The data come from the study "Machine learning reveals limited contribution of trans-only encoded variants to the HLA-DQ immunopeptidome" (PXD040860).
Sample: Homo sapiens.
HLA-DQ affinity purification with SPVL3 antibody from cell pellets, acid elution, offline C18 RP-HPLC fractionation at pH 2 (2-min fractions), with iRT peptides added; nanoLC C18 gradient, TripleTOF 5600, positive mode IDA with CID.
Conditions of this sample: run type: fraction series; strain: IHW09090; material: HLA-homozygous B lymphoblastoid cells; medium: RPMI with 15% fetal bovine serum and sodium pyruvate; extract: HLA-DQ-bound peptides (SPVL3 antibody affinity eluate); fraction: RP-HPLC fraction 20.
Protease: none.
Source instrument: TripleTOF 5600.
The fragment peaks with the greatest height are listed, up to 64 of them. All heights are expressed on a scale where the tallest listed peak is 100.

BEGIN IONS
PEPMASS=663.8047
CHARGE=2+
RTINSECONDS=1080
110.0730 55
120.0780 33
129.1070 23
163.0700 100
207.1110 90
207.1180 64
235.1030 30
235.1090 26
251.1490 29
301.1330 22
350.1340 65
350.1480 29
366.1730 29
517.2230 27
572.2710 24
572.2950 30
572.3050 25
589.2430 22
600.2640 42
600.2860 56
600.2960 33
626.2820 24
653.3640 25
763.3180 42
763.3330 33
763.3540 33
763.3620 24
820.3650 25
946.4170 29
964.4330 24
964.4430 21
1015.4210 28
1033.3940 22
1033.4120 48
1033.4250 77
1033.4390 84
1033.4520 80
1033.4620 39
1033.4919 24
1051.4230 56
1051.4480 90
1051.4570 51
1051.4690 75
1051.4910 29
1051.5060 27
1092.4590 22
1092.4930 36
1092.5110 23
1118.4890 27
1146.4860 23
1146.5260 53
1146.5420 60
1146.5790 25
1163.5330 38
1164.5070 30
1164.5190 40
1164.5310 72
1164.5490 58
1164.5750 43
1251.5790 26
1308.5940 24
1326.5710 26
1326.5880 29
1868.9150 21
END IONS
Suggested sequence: SFDIHYGSGSLSG
Probability correct: 99%
Modifications: none
Elemental formula: C58H83N15O21
Calculated monoisotopic mass: 1325.5888 Da
Error: +4.6 ppm
Bonds covered: 9 of 12
Observed mass: 1325.595 Da
Ions assigned: [(110.07, "Imm-H"), (120.08, "Imm-F"), (163.07, "y(2)"), (207.11, "a(2)"), (235.11, "b(2)"), (350.13, "b(3)"), (517.22, "b(10)-H2O^2+"), (600.29, "b(5)"), (626.28, "b(12)^2+"), (763.33, "b(6)"), (820.37, "b(7)"), (946.42, "b(9)-H2O"), (964.43, "b(9)"), (1033.44, "b(10)-H2O"), (1051.45, "b(10)"), (1092.49, "y(11)"), (1146.53, "b(11)-H2O"), (1164.53, "b(11)"), (1251.58, "b(12)"), (1326.59, "prec")]